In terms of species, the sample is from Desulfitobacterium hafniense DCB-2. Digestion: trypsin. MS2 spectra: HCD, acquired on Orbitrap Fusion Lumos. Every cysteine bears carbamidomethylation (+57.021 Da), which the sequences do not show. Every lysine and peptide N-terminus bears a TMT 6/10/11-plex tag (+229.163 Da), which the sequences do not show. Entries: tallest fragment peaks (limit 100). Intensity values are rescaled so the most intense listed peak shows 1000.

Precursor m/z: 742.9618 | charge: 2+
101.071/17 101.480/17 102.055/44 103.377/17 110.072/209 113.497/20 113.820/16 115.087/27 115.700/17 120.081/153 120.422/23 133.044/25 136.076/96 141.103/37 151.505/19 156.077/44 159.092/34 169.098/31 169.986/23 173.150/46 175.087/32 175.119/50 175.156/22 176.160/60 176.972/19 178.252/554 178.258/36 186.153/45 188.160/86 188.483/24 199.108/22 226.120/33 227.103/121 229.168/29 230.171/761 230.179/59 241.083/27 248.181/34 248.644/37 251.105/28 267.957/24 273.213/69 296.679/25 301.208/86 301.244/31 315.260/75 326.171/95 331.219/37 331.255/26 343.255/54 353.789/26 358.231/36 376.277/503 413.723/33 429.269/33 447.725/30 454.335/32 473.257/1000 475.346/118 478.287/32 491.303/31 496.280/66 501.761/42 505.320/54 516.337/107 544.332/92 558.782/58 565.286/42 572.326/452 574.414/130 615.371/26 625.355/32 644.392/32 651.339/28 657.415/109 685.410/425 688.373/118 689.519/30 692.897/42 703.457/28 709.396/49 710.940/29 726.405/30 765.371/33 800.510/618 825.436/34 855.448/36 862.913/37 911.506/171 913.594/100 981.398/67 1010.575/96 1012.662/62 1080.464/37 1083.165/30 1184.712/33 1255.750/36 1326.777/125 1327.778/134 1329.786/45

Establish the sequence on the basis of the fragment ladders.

The precursor at m/z 742.9618, charge 2+, has a neutral mass of 1483.909 Da.

y series, read from the C-terminus, starting from water plus a proton (19.018):
y1 376.277: +357.259 = K(+229.16)
y2 475.346: +99.069 = V
y3 574.414: +99.068 = V
y4 703.457: +129.043 = E
y5 800.510: +97.053 = P
y6 913.594: +113.084 = L/I
y7 1012.662: +99.068 = V
y9 1184.712: +172.050 = a gap (could be D + G, in either order)
Step from the last y ion to MH+: 300.20 = A with the terminal +229.16

From a start of one proton (1.007), the b ions read from the N-terminal end:
b1 301.208: +300.201 = A with the terminal +229.16
b2 358.231: +57.023 = G
b3 473.257: +115.026 = D
b4 572.326: +99.069 = V
b5 685.410: +113.084 = L/I
b7 911.506: +226.096 = a gap (could be E + P, in either order)
b8 1010.575: +99.069 = V
Taking water and the last b ion from MH+ leaves 456.33 = a gap (could be K(+229.16) + V, in either order)

The matching sequence is AGDVIPEVVK, which has a calculated mass of 1483.902 Da. Caveat: nothing in these steps tells L from I.

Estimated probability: 0.99
Interpreted peaks: immonium E (102.055) | PE-CO internal (199.108) | PE internal (227.103) | tag ion (230.171) | a_1 (273.213) | b_1 (301.208) | PEV internal (326.171) | b_2 (358.231) | y_1 (376.277) | b_3 (473.257) | y_2 (475.346) | a_4 (544.332) | b_4 (572.326) | y_3 (574.414) | a_5 (657.415) | b_5 (685.410) | y_4 (703.457) | y_5 (800.510) | b_7 (911.506) | y_6 (913.594) | b_8 (1010.575) | y_7 (1012.662) | y_9 (1184.712)